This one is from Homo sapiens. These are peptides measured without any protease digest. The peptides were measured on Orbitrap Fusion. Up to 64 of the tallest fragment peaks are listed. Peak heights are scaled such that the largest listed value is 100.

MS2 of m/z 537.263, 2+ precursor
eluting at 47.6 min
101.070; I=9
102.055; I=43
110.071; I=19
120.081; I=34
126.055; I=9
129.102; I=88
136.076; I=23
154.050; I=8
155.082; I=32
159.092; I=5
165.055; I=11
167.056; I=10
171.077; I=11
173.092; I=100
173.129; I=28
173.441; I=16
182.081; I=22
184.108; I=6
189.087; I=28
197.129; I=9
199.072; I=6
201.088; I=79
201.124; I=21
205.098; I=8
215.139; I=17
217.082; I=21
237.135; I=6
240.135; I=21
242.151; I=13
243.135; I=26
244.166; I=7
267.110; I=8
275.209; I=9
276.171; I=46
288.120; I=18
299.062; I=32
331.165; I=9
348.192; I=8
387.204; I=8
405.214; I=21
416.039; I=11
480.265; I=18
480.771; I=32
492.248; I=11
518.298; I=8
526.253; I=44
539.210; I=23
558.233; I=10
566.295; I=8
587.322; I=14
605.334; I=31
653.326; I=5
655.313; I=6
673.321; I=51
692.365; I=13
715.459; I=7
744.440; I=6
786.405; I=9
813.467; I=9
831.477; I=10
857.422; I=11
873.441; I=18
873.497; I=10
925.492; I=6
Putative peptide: AESLFKESY (confident)
Elemental formula: C49H72N10O17
Intensity explained: 40%
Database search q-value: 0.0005
From protein: Spermidine synthase (SRM, P19623)
Location: 181-189
Measured neutral mass: 1072.511 Da
Order not shown by the fragments: A1-E2, K6-S8
Peak identities:
101.070; I=9 = n/a
102.055; I=43 = E immonium
110.071; I=19 = n/a
120.081; I=34 = F immonium
126.055; I=9 = n/a
129.102; I=88 = n/a
136.076; I=23 = Y immonium
154.050; I=8 = n/a
155.082; I=32 = n/a
159.092; I=5 = n/a
165.055; I=11 = n/a
167.056; I=10 = n/a
171.077; I=11 = n/a
173.092; I=100 = a2
173.129; I=28 = n/a
173.441; I=16 = n/a
182.081; I=22 = y1
184.108; I=6 = n/a
189.087; I=28 = n/a
197.129; I=9 = n/a
199.072; I=6 = n/a
201.088; I=79 = b2
201.124; I=21 = n/a
205.098; I=8 = n/a
215.139; I=17 = n/a
217.082; I=21 = n/a
237.135; I=6 = n/a
240.135; I=21 = n/a
242.151; I=13 = n/a
243.135; I=26 = n/a
244.166; I=7 = n/a
267.110; I=8 = n/a
275.209; I=9 = n/a
276.171; I=46 = n/a
288.120; I=18 = b3
299.062; I=32 = n/a
331.165; I=9 = n/a
348.192; I=8 = internal SLF
387.204; I=8 = internal FKE-H2O
405.214; I=21 = internal FKE
416.039; I=11 = n/a
480.265; I=18 = n/a
480.771; I=32 = n/a
492.248; I=11 = internal FKES
518.298; I=8 = internal LFKE
526.253; I=44 = y4
539.210; I=23 = n/a
558.233; I=10 = n/a
566.295; I=8 = n/a
587.322; I=14 = n/a
605.334; I=31 = n/a
653.326; I=5 = n/a
655.313; I=6 = y5-H2O
673.321; I=51 = y5
692.365; I=13 = n/a
715.459; I=7 = n/a
744.440; I=6 = n/a
786.405; I=9 = y6
813.467; I=9 = n/a
831.477; I=10 = n/a
857.422; I=11 = n/a
873.441; I=18 = y7
873.497; I=10 = n/a
925.492; I=6 = n/a